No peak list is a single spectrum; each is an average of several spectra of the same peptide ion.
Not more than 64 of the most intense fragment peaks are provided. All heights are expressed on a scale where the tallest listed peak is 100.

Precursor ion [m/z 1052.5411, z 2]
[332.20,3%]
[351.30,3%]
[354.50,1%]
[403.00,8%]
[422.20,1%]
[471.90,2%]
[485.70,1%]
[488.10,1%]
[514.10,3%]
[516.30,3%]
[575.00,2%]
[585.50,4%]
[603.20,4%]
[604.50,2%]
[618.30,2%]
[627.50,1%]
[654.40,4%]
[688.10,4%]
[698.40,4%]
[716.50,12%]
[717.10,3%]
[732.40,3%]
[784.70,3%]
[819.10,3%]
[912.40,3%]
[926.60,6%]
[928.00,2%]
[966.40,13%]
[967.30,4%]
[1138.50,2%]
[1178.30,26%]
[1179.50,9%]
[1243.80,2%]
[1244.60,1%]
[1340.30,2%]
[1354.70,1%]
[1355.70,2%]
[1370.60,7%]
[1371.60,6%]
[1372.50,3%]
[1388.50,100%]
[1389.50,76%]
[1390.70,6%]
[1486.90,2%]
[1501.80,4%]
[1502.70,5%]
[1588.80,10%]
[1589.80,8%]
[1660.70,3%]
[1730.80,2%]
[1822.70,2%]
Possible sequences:
#1 IPAYASLPLPDFSNGWLDK: 99%
Calculated monoisotopic mass: 2103.0677 Da
Matched intensity: 78%
Protein's organism: Schizosaccharomyces pombe
Peak labels: 516.30 b5, 603.20 b6, 618.30 y5, 698.40 b7-H2O, 716.50 b7, 732.40 y6, 819.10 y7, 926.60 b9, 966.40 y8, 967.30 y8 iso1, 1138.50 b11, 1178.30 y10, 1179.50 y10 iso1, 1354.70 b13-H2O, 1370.60 y12-H2O, 1388.50 y12, 1389.50 y12 iso1, 1486.90 b14, 1501.80 y13, 1588.80 y14, 1589.80 y14 iso1

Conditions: Organism(s): Schizosaccharomyces pombe. For these spectra the fragmentation method was CID. Fragment masses are of low resolution, good to about 0.5 m/z.